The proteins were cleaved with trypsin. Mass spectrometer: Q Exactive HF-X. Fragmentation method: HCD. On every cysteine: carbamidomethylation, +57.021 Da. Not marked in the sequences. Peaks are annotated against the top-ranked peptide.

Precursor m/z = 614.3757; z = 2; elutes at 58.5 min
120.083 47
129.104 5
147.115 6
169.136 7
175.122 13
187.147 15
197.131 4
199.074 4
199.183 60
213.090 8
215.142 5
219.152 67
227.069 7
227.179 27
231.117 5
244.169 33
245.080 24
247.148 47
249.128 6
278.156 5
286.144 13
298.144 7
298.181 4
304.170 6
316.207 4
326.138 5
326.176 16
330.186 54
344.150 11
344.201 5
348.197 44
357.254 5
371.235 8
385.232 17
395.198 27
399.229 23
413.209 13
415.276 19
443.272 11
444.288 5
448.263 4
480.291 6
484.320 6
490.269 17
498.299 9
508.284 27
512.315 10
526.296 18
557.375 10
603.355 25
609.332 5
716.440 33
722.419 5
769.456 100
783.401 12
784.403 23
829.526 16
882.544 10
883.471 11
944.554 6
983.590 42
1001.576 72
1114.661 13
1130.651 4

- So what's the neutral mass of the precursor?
  Applying (m/z − 1.00728) × 2 yields 1226.737 Da.

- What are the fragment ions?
  175.122 y1+ +R | 490.269 y4+ +SID | 603.355 y5+ +I | 716.440 y6+ +I | 829.526 y7+ +I | 944.554 y8+ +D | 1001.576 y9+ +G | 1114.661 y10+ +L | 227.179 b2+ +IL | 399.229 b4+ +GD | 512.315 b5+ +I | 199.183 a2+ | 371.235 a4+ | 484.320 a5+ | 286.144 internal LGD

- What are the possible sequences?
  ILGDIIISIDR 0.99
Probable second peptide in the scan: VFTIPDISIPK (2+, m/z 615.37): 147.115 y1+ | 244.169 y2+ | 247.148 b2+ | 348.197 b3+ | 357.254 y3+ | 444.288 y4+ | 557.375 y5+ | 769.456 y7+ | 882.544 y8+ | 983.590 y9+